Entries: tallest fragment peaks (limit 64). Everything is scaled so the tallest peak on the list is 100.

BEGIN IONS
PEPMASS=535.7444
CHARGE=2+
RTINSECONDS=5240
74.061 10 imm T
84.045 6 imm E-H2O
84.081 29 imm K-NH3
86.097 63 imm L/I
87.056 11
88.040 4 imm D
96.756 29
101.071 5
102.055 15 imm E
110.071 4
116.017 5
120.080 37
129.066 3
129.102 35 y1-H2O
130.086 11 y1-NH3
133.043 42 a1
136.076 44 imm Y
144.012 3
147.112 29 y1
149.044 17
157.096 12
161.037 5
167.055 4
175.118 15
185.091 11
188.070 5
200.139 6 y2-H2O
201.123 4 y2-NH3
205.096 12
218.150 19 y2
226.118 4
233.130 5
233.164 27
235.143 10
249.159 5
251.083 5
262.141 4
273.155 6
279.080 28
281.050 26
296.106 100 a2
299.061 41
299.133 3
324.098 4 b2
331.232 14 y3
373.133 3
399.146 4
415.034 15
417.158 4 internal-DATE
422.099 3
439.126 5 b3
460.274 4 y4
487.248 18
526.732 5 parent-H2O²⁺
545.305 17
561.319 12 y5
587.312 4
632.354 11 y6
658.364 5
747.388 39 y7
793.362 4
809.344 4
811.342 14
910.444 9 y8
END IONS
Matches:
  C(cam)YDATELAK (99%)
Chemical formula: C45H71N11O17S
Theoretical neutral mass: 1069.4750 Da
Precursor error: -0.7 ppm
Precursor neutral mass: 1069.474 Da
Order not shown by the fragments: none

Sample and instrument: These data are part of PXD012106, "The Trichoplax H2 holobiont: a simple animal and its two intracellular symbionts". Source species: Trichoplax sp. H2. The sample: material: whole animals. Proteins were cut into peptides with trypsin. Instrument used: Q Exactive. Fragmentation used: HCD.